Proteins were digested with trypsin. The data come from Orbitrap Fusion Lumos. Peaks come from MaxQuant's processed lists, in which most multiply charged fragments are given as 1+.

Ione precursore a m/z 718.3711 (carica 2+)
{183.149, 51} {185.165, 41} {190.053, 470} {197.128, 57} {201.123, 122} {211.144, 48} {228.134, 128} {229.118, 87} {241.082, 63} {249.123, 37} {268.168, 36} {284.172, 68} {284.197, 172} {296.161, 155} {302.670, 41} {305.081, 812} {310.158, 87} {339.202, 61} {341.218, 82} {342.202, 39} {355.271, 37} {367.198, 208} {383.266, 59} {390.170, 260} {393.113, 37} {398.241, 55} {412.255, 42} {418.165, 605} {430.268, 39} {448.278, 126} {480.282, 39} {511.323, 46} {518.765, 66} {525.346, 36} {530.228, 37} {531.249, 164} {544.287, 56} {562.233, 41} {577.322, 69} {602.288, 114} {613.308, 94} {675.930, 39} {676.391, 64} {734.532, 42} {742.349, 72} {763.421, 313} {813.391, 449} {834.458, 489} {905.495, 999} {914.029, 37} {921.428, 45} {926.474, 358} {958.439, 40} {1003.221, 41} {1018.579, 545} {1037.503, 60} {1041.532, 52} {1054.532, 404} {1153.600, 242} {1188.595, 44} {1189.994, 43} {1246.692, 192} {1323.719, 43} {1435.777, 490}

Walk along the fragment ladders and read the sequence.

The precursor appears at m/z 718.3711 with charge 2+; its neutral mass is 1434.728 Da.

From the C-terminus, the y series, with water plus one proton (19.018) as its origin:
y 448.278: +429.260 = residues not identified by this step
y 577.322: +129.044 = E
y 676.391: +99.069 = V
y 763.421: +87.030 = S
y 834.458: +71.037 = A
y 905.495: +71.037 = A
y 1018.579: +113.084 = L/I
y 1246.692: +228.113 = a gap that could be D + L/I, or E + V, or M + P
Intact peptide (MH+) less the final y ion: 189.04 = M(+15.99) with the terminal +42.01

b ions, from the N-terminus, starting at a proton (1.007):
b1 190.053: +189.046 = M(+15.99) with the terminal +42.01
b2 305.081: +115.028 = D
b3 418.165: +113.084 = L/I
b4 531.249: +113.084 = L/I
b5 602.288: +71.039 = A

Reading, N- to C-terminus: [Acetyl]-M[Oxidation]DLLAASVE<429.260> (unresolved stretches are given as masses). I and L are not distinguished.

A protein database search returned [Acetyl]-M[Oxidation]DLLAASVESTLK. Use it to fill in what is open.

429.260 Da is STLK, whose residues add up to 429.259.
Whole peptide: calculated 1434.728 Da, measured 1434.728.

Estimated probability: 99%
Peak labels: b1 190.053, int(DL-CO) 201.123, int(DL) 229.118, b2-CH4SO 241.082, b2 305.081, int(DLL) 342.202, a3 390.170, b3 418.165, y4-H2O 430.268, y4 448.278, b4 531.249, y5 577.322, b5 602.288, y6 676.391, b7-H2O 742.349, y7 763.421, y8 834.458, y9 905.495, y10 1018.579, y12 1246.692